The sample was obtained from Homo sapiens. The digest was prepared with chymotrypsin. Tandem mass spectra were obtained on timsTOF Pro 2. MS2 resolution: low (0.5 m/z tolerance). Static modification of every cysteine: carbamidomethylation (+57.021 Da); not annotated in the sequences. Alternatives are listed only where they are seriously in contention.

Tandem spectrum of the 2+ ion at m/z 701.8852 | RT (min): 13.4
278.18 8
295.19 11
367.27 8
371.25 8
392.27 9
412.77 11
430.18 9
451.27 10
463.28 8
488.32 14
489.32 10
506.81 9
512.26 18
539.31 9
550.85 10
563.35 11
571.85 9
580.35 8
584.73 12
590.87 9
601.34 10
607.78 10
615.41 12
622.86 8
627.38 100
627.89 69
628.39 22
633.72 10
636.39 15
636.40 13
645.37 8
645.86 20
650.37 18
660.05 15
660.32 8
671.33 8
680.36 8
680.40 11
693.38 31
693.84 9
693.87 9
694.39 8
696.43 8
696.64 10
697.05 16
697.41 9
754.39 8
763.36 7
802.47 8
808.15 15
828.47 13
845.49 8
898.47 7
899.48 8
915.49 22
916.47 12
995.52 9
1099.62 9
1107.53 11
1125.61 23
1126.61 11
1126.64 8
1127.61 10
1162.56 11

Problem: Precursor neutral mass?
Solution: The calculation (m/z − 1.00728) × 2 returns 1401.756 Da.

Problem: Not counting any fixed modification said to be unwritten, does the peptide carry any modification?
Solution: No.

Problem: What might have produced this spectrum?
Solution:
* LKETERASPIKM, probability 0.99

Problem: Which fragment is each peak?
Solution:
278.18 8 y2
295.19 11 ?
367.27 8 ?
371.25 8 b3
392.27 9 ?
412.77 11 ?
430.18 9 ?
451.27 10 ?
463.28 8 ?
488.32 14 y4
489.32 10 ?
506.81 9 ?
512.26 18 ?
539.31 9 ?
550.85 10 ?
563.35 11 ?
571.85 9 ?
580.35 8 ?
584.73 12 ?
590.87 9 ?
601.34 10 b5
607.78 10 ?
615.41 12 ?
622.86 8 ?
627.38 100 b11++
627.89 69 ?
628.39 22 ?
633.72 10 ?
636.39 15 ?
636.40 13 ?
645.37 8 y11++
645.86 20 ?
650.37 18 ?
660.05 15 ?
660.32 8 ?
671.33 8 ?
680.36 8 ?
680.40 11 ?
693.38 31 precursor-H2O++
693.84 9 ?
693.87 9 ?
694.39 8 ?
696.43 8 ?
696.64 10 ?
697.05 16 ?
697.41 9 ?
754.39 8 ?
763.36 7 ?
802.47 8 y7
808.15 15 ?
828.47 13 b7
845.49 8 ?
898.47 7 b8-NH3
899.48 8 ?
915.49 22 b8
916.47 12 b8 13C
995.52 9 b9-NH3
1099.62 9 ?
1107.53 11 b10-H2O
1125.61 23 b10
1126.61 11 b10 13C
1126.64 8 ?
1127.61 10 ?
1162.56 11 ?

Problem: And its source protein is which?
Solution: Microtubule-associated protein 4 (MAP4, P27816), residues 351 to 362.

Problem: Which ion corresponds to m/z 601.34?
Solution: Ion: b5. m/z: 601.34. Corresponds to the first 5 residues (LKETE), charge 1+.

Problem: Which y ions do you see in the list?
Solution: y2, y4, y7 and y11.

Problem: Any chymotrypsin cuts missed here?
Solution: 1, on the C-terminal side of L1.